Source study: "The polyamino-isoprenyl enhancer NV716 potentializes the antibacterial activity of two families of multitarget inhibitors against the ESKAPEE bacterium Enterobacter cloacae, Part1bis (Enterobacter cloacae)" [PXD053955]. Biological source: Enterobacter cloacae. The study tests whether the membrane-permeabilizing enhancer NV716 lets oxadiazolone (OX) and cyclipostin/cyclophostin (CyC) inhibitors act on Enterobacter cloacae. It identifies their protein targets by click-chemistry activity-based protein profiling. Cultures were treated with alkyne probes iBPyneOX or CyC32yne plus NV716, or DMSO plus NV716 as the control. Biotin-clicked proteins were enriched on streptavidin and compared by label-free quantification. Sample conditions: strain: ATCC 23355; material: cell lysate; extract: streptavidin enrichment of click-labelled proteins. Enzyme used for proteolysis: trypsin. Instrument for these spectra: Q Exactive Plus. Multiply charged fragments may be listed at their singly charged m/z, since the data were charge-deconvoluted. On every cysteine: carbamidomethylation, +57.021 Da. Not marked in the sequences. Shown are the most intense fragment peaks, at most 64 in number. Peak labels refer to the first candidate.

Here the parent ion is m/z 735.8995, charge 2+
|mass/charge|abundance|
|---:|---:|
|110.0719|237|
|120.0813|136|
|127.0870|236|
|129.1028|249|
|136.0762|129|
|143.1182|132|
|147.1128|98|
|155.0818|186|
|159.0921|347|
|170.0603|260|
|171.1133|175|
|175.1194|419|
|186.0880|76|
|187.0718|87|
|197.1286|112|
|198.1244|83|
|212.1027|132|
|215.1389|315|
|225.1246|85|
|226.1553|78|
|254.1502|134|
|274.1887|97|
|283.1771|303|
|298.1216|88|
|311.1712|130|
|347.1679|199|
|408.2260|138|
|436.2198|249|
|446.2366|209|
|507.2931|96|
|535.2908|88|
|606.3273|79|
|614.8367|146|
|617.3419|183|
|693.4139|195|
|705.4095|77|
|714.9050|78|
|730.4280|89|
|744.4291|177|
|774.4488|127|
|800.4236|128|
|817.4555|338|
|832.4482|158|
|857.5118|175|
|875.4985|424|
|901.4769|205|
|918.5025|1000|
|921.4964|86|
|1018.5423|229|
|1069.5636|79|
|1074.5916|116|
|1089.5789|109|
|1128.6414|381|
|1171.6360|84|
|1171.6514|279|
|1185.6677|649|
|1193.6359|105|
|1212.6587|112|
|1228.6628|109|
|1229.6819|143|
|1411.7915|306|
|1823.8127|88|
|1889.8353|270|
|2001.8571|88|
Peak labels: 175.1194 [y1+] | 212.1027 [internal GPG] | 215.1389 [a2+] | 225.1246 [b2-H2O+] | 254.1502 [internal PGV] | 311.1712 [internal GPGV] | 347.1679 [y3+] | 436.2198 [b5-H2O+] | 446.2366 [y4+] | 535.2908 [b6-H2O+] | 606.3273 [y12-NH3++] | 614.8367 [y12++] | 617.3419 [y5+] | 730.4280 [y6+] | 800.4236 [y7-NH3+] | 817.4555 [y7+] | 901.4769 [y8-NH3+] | 918.5025 [y8+] | 1074.5916 [y10+] | 1171.6360 [y11+] | 1228.6628 [y12+]
Best hit: EIGPGVTSLK(carb)VGDR (confidence 90%)
Modifications: carbamylation on K10; Calculated monoisotopic mass: 1469.7838 Da; Backbone bonds with an ion: 10 of 13; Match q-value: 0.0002; Observed mass: 1469.784 Da